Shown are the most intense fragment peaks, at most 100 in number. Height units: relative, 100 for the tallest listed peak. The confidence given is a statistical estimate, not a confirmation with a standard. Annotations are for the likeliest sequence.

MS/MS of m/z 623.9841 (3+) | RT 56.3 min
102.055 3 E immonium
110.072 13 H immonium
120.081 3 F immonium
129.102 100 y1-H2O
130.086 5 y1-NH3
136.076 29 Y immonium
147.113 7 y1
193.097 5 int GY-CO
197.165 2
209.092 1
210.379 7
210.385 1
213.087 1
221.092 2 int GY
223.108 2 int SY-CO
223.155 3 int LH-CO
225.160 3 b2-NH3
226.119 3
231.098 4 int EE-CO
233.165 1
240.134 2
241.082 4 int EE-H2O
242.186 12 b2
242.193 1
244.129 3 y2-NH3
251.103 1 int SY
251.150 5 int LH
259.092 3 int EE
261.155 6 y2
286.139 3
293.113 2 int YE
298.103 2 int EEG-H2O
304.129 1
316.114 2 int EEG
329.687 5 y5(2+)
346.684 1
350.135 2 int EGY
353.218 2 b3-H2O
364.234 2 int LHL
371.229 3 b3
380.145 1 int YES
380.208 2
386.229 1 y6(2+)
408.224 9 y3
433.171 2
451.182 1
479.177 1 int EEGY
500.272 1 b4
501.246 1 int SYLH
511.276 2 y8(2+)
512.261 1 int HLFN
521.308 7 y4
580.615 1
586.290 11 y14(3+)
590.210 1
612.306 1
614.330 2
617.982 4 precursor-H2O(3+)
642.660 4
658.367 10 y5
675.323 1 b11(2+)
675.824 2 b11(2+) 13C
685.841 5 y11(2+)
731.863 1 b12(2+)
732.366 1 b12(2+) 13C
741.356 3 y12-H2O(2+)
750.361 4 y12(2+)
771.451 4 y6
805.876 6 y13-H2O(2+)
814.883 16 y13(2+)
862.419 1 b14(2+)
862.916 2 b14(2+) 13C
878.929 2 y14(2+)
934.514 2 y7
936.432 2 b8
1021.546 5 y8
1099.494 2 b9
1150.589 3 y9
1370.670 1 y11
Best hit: LKEEGYESYLHLFNK
Confidence: 99%
Calculated mass: 1868.9309 Da
Explained intensity: 90%
Protein: Peptide methionine sulfoxide reductase MsrB (msrB, P54155)
Residues: 129-143
Observed mass: 1868.930 Da

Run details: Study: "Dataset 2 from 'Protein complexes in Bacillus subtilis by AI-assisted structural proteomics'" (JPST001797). Sample: Bacillus subtilis subsp. subtilis str. 168. Experimental condition: strain: 168; material: cell debris (insoluble fraction); treatment: in-cell crosslinking with DSSO; fraction: SCX 14. Enzyme used for proteolysis: trypsin. Analysis was carried out on Q Exactive HF.